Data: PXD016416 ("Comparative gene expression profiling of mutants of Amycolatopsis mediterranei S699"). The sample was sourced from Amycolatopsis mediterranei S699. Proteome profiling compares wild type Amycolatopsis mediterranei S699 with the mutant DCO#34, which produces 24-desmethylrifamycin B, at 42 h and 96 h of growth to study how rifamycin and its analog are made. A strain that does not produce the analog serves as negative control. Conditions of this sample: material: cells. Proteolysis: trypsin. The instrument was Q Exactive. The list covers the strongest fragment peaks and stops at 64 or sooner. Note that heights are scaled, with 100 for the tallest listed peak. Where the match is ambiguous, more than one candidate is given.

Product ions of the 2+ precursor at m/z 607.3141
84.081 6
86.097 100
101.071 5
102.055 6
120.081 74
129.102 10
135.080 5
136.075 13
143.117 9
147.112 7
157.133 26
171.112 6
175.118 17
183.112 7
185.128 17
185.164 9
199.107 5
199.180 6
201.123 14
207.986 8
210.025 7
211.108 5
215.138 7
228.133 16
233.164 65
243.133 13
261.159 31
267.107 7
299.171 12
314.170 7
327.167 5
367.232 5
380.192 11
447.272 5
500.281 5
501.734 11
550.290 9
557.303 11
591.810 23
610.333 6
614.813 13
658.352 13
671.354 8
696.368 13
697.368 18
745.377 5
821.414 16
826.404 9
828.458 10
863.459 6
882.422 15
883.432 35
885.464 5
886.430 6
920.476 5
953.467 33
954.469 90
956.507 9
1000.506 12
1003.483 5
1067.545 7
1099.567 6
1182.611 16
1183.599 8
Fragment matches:
175.118,y1 +R
696.368,y6
882.422,y8 +GE
953.467,y9 +A
261.159,b2 +FL
233.164,a2
86.097,imm. L/I
102.055,imm. E
120.081,imm. F
136.075,imm. Y
Possible sequences:
#1 FLAGESYGTLR: 90%
Modifications: none
Precursor mass error: -0.2 ppm
Bonds covered: 4 of 10
Species: Amycolatopsis mediterranei
Further peaks fit a co-eluting peptide: INAIEVPEGAGPELEKR, charge 3, m/z 608.00; its peaks: b2 228.133, b3 299.171, y7 828.458, y9 956.507, y11 1182.611